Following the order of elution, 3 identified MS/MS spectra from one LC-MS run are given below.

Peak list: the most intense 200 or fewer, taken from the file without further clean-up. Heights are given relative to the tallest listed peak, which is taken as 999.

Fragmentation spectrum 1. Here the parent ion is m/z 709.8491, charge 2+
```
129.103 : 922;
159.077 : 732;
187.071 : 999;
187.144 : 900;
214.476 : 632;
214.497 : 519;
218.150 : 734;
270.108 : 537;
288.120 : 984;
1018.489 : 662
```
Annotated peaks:
m/z 218.15: y2 +AK
m/z 1018.49: y9
m/z 187.07: b2 +DA
m/z 288.12: b3 +T
m/z 129.10: y1-H2O
m/z 270.11: b3-H2O
m/z 159.08: a2
Peptide call: DATIYDRPGPDAK
ID confidence: 90%
Runners-up: nothing close
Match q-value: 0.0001

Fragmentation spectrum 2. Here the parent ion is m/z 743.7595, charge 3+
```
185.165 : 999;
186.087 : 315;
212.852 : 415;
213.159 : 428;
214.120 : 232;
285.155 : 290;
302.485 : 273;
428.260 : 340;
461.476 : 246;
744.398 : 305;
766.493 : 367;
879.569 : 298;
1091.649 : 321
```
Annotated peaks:
m/z 428.26: y4
m/z 766.49: y7 +PKL
m/z 879.57: y8 +L
m/z 1091.65: y10 +PD
m/z 213.16: b2 +LV
m/z 185.17: a2
m/z 186.09: int. AN
m/z 214.12: int. NV
m/z 285.16: int. VAN
Peptide call: LVANVVENVEAPDLPKLPVGR
ID confidence: 90%
Runners-up: nothing close
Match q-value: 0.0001

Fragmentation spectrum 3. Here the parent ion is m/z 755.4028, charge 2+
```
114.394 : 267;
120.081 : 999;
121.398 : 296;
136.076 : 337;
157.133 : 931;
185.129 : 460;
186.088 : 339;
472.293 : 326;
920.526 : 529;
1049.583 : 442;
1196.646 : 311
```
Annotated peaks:
m/z 472.29: y4
m/z 920.53: y8
m/z 1049.58: y9 +E
m/z 1196.65: y10 +F
m/z 185.13: b2 +LA
m/z 157.13: a2
m/z 120.08: imm(F)
Peptide call: LAEFETFSLPSLR
ID confidence: 90%
Runners-up: nothing close
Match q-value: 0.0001

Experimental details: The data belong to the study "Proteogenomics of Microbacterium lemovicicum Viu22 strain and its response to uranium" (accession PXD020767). Material from Microbacterium sp. LEw-1055 was analysed. Sample conditions: strain: Viu22. Protease: trypsin. Tandem mass spectra were obtained on Q Exactive HF.